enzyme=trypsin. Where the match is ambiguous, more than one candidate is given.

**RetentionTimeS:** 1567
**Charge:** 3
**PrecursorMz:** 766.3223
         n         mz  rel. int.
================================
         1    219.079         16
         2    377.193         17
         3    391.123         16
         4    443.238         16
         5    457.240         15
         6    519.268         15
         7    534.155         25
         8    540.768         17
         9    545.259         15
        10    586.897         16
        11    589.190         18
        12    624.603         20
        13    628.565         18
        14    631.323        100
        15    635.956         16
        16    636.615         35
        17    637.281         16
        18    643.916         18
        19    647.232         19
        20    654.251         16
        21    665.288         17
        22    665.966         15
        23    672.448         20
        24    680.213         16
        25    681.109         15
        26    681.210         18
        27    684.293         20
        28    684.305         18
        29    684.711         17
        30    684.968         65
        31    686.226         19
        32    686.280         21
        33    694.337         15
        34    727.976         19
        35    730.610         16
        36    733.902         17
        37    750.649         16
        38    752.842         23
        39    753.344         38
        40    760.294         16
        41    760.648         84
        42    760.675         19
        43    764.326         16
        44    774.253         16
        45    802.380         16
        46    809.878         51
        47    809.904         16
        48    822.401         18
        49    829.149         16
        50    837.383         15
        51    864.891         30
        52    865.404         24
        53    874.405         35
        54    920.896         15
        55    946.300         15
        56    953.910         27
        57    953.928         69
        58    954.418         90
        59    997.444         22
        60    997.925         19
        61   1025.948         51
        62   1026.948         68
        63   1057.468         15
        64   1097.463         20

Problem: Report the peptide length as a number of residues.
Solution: It contains 19 residues.

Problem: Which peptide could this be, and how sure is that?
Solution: DMGSC[Carbamidomethyl]EIY[Phospho]PQTIQHNPNGR (high)

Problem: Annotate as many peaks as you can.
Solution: 443.24 y4; 694.34 y6; 822.40 y7; 631.32 y11++; 752.84 y12++; 953.91 y15++; 997.44 y16++; 1025.95 y17++; 684.31 y17+++; 727.98 y18+++; 391.12 b4; 680.21 b6; 864.89 y14-H2O++; 865.40 y14-NH3++; 219.08 a2; 760.65 precursor-NH3+++; 753.34 y12++ 13C